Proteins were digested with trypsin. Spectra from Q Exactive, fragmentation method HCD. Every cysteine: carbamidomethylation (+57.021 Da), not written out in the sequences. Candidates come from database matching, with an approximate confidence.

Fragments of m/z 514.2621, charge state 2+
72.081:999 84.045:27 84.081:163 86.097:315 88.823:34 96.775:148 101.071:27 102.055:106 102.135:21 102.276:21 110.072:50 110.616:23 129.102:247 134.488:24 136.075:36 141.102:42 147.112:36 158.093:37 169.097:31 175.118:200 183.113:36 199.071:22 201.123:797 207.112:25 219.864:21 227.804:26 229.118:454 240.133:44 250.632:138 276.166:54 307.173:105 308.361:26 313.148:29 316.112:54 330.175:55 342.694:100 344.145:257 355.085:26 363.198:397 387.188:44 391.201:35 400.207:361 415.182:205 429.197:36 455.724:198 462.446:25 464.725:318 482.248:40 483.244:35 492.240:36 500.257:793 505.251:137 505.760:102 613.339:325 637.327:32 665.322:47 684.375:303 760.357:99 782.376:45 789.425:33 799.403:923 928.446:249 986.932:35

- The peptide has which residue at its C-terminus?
  Arginine, i.e. R.

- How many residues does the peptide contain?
  It contains 9 residues.

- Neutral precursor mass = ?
  Neutral mass = 2 × (m/z − 1.00728) = 1026.510 Da.

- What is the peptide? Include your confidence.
  1. VEDALHSTR | confident, 99%

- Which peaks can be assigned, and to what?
  72.081 → imm. V
799.403 → y7
201.123 → a2
500.257 → y4
229.118 → b2
363.198 → y3
400.207 → y7^2
613.339 → y5
464.725 → y8^2
86.097 → imm. L/I
684.375 → y6
344.145 → b3
928.446 → y8
415.182 → b4
175.118 → y1
455.724 → y8-18^2
250.632 → y4^2
505.251 → prec-18^2
102.055 → imm. E
307.173 → y5^2
342.694 → y6^2
276.166 → y2
316.112 → int(EDA)
110.072 → imm. H
665.322 → b6
782.376 → y7-17
387.188 → a4
482.248 → y4-18
158.093 → y1-17
429.197 → int(EDAL)
391.201 → y7-18^2
637.327 → a6
84.045 → imm. E-18

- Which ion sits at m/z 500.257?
  The peak at m/z 500.257 is the ion y4, which here means the last 4 residues (HSTR), charge 1+.

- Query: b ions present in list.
  b2, b3, b4 and b6.